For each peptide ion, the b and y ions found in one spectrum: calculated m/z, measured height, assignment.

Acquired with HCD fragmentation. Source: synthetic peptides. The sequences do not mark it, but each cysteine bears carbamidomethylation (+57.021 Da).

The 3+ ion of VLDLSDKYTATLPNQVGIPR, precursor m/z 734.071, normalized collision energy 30
* 175.119 [5] (y1)
* 213.160 [12] (b2)
* 272.172 [18] (y2)
* 328.187 [9] (b3)
* 440.754 [42] (y8++)
* 442.277 [26] (y4)
* 497.296 [3] (y9++)
* 541.346 [14] (y5)
* 604.314 [3] (b11++)
* 643.330 [3] (b6)
* 669.404 [9] (y6)
* 766.404 [2] (b14++)
* 771.425 [3] (b7)
* 783.447 [10] (y7)
* 830.433 [2] (b15++)
* 880.500 [100] (y8)
* 934.488 [6] (b8)
* 993.584 [5] (y9)
* 994.526 [8] (y18++)
* 1035.536 [5] (b9)
* 1094.632 [3] (y10)
* 1106.573 [7] (b10)
* 1207.620 [10] (b11)
* 1266.716 [2] (y12)
* 1320.705 [7] (b12)

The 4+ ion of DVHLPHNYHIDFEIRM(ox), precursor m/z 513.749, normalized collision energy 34
* 166.053 [28] (y1)
* 215.103 [15] (b2)
* 322.154 [21] (y2)
* 350.182 [14] (b6++)
* 352.162 [89] (b3)
* 356.178 [6] (y5++)
* 371.846 [14] (b9+++)
* 407.204 [31] (b7++)
* 409.540 [18] (b10+++)
* 435.238 [86] (y3)
* 447.883 [100] (b11+++)
* 465.246 [54] (b4)
* 488.735 [14] (b8++)
* 497.566 [11] (y11+++)
* 529.917 [11] (y12+++)
* 538.763 [20] (y8++)
* 539.920 [5] (b13+++)
* 557.265 [60] (b9++)
* 562.298 [8] (b5)
* 564.281 [86] (y4)
* 567.612 [6] (y13+++)
* 613.298 [24] (y14+++)
* 613.807 [7] (b10++)
* 620.295 [8] (y9++)
* 671.320 [36] (b11++)
* 677.316 [20] (y10++)
* 699.357 [7] (b6)
* 711.349 [86] (y5)
* 744.855 [4] (b12++)
* 745.846 [20] (y11++)
* 794.372 [63] (y12++)
* 809.376 [15] (b13++)
* 813.400 [5] (b7)
* 826.376 [85] (y6)
* 939.460 [18] (y7)
* 976.464 [31] (b8)
* 1076.519 [6] (y8)

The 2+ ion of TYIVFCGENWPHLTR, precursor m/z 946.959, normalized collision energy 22
* 175.119 [7] (y1)
* 265.118 [33] (b2)
* 276.167 [19] (y2)
* 378.202 [58] (b3)
* 389.251 [7] (y3)
* 477.271 [32] (b4)
* 623.362 [100] (y5)
* 708.828 [31] (y11++)
* 758.362 [57] (y12++)
* 809.442 [18] (y6)
* 814.904 [43] (y13++)
* 923.485 [15] (y7)
* 970.434 [6] (b8)
* 1052.527 [6] (y8)
* 1084.477 [15] (b9)
* 1109.549 [47] (y9)
* 1269.579 [56] (y10)
* 1270.556 [59] (b10)
* 1416.648 [71] (y11)
* 1515.716 [25] (y12)
* 1617.752 [18] (b13)
* 1718.800 [6] (b14)

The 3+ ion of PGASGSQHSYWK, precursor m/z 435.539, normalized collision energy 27
* 147.113 [25] (y1)
* 155.081 [20] (b2)
* 226.119 [8] (b3)
* 313.151 [4] (b4)
* 333.192 [17] (y2)
* 360.677 [15] (y5++)
* 361.664 [12] (b8++)
* 370.172 [3] (b5)
* 405.180 [15] (b9++)
* 424.706 [2] (y6++)
* 457.204 [4] (b6)
* 468.222 [4] (y7++)
* 486.712 [8] (b10++)
* 496.255 [9] (y3)
* 496.733 [13] (y8++)
* 540.249 [45] (y9++)
* 575.767 [28] (y10++)
* 579.752 [5] (b11++)
* 583.287 [29] (y4)
* 585.263 [8] (b7)
* 604.278 [100] (y11++)
* 720.346 [20] (y5)
* 722.322 [2] (b8)
* 809.354 [2] (b9)
* 848.405 [3] (y6)
* 935.437 [3] (y7)
* 972.417 [5] (b10)
* 992.458 [5] (y8)
* 1079.490 [6] (y9)

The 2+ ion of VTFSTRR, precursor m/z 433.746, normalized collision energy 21
* 175.119 [100] (y1)
* 201.123 [90] (b2)
* 333.688 [89] (y5++)
* 384.212 [70] (y6++)
* 519.300 [31] (y4)
* 666.368 [43] (y5)
* 692.373 [90] (b6)

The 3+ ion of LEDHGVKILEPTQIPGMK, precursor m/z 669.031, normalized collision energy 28
* 147.113 [24] (y1)
* 243.134 [27] (b2)
* 335.175 [3] (y3)
* 358.161 [3] (b3)
* 432.228 [71] (y4)
* 436.239 [83] (y8++)
* 446.748 [15] (b8++)
* 495.220 [5] (b4)
* 503.290 [14] (b9++)
* 545.312 [13] (y5)
* 567.811 [77] (b10++)
* 616.338 [10] (b11++)
* 651.310 [32] (b6)
* 666.862 [4] (b12++)
* 673.370 [12] (y6)
* 730.891 [14] (b13++)
* 774.418 [20] (y7)
* 779.405 [17] (b7)
* 824.466 [10] (y15++)
* 871.471 [100] (y8)
* 881.980 [14] (y16++)
* 892.489 [18] (b8)
* 1000.513 [19] (y9)
* 1005.573 [9] (b9)
* 1113.597 [5] (y10)
* 1134.615 [29] (b10)

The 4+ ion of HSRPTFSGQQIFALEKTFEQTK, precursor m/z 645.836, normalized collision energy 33
* 147.113 [40] (y1)
* 376.184 [10] (b10+++)
* 407.204 [10] (b7++)
* 435.714 [10] (b8++)
* 441.240 [7] (y7++)
* 499.744 [24] (b9++)
* 505.262 [22] (y4)
* 562.303 [10] (y9++)
* 563.773 [100] (b10++)
* 567.290 [8] (b15+++)
* 620.315 [46] (b11++)
* 652.330 [8] (y5)
* 671.356 [10] (y11++)
* 693.849 [30] (b12++)
* 727.898 [8] (y12++)
* 729.368 [39] (b13++)
* 753.378 [28] (y6)
* 815.092 [14] (y21+++)
* 881.473 [12] (y7)
* 998.480 [12] (b9)
* 1010.515 [16] (y8)
* 1123.599 [10] (y9)
* 1126.539 [10] (b10)
* 1194.636 [8] (y10)

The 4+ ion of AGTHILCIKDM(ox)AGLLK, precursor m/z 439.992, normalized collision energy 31
* 129.066 [19] (b2)
* 147.113 [100] (y1)
* 260.197 [48] (y2)
* 367.172 [22] (b4)
* 373.281 [6] (y3)
* 388.875 [3] (y10+++)
* 430.302 [27] (y4)
* 446.252 [20] (y8++)
* 480.257 [26] (b5)
* 501.340 [13] (y5)
* 502.794 [5] (y9++)
* 509.951 [58] (y13+++)
* 543.634 [13] (y14+++)
* 562.641 [46] (y15+++)
* 582.809 [47] (y10++)
* 593.341 [15] (b6)
* 628.810 [13] (b11++)
* 639.351 [37] (y11++)
* 648.375 [6] (y6)
* 695.893 [31] (y12++)
* 753.371 [5] (b7)
* 763.402 [34] (y7)
* 764.423 [19] (y13++)
* 866.455 [5] (b8)
* 891.497 [25] (y8)

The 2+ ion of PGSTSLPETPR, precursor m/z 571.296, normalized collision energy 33
* 155.081 [22] (b2)
* 175.119 [2] (y1)
* 242.114 [15] (b3)
* 272.172 [6] (y2)
* 300.161 [2] (y5++)
* 343.161 [5] (b4)
* 373.219 [10] (y3)
* 430.193 [4] (b5)
* 502.262 [3] (y4)
* 543.277 [4] (b6)
* 599.315 [100] (y5)
* 640.330 [1] (b7)
* 712.399 [19] (y6)
* 799.431 [31] (y7)
* 900.479 [17] (y8)
* 987.511 [22] (y9)
* 1044.532 [43] (y10)

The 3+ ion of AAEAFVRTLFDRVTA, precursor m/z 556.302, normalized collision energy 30
* 143.081 [29] (b2)
* 191.103 [1] (y2)
* 272.124 [10] (b3)
* 343.161 [3] (b4)
* 354.687 [1] (y6++)
* 373.203 [1] (b7++)
* 446.272 [6] (y4)
* 490.230 [1] (b5)
* 539.804 [7] (y9++)
* 553.803 [1] (b10++)
* 561.299 [4] (y5)
* 589.338 [16] (y10++)
* 662.872 [41] (y11++)
* 689.367 [2] (b12++)
* 698.391 [75] (y12++)
* 708.367 [14] (y6)
* 738.902 [1] (b13++)
* 745.399 [1] (b7)
* 762.912 [100] (y13++)
* 789.425 [1] (b14++)
* 798.431 [21] (y14++)
* 821.452 [1] (y7)
* 846.447 [1] (b8)
* 922.499 [2] (y8)

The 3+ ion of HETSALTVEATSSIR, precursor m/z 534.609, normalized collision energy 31
* 175.119 [29] (y1)
* 267.109 [12] (b2)
* 288.203 [3] (y2)
* 370.682 [23] (b7++)
* 375.235 [14] (y3)
* 462.267 [39] (y4)
* 484.738 [5] (b9++)
* 526.226 [38] (b5)
* 563.315 [58] (y5)
* 634.352 [80] (y6)
* 639.310 [38] (b6)
* 668.359 [12] (y13++)
* 714.354 [9] (b14++)
* 740.357 [43] (b7)
* 763.394 [100] (y7)
* 839.426 [11] (b8)
* 862.463 [27] (y8)
* 968.468 [5] (b9)

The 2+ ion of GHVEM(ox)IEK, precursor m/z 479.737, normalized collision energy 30
* 147.113 [20] (y1)
* 195.088 [100] (b2)
* 276.155 [13] (y2)
* 285.621 [4] (b5++)
* 294.156 [23] (b3)
* 389.239 [5] (y3)
* 423.199 [7] (b4)
* 451.226 [19] (y7++)
* 536.275 [7] (y4)
* 570.234 [16] (b5)
* 665.317 [24] (y5)
* 683.318 [14] (b6)
* 764.386 [55] (y6)
* 812.361 [8] (b7)

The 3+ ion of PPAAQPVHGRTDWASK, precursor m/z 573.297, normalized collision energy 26
* 147.113 [10] (y1)
* 195.113 [1] (b2)
* 234.145 [13] (y2)
* 266.150 [1] (b3)
* 305.182 [1] (y3)
* 337.187 [2] (b4)
* 399.716 [1] (b8++)
* 465.246 [5] (b5)
* 491.261 [18] (y4)
* 529.262 [4] (y9++)
* 606.288 [1] (y5)
* 614.315 [35] (b12++)
* 627.323 [20] (y11++)
* 691.352 [4] (y12++)
* 707.336 [6] (y6)
* 707.355 [6] (b13++)
* 726.871 [16] (y13++)
* 742.873 [25] (b14++)
* 762.389 [34] (y14++)
* 786.389 [21] (b15++)
* 810.916 [100] (y15++)
* 920.458 [4] (y8)
* 1057.517 [2] (y9)
* 1253.639 [2] (y11)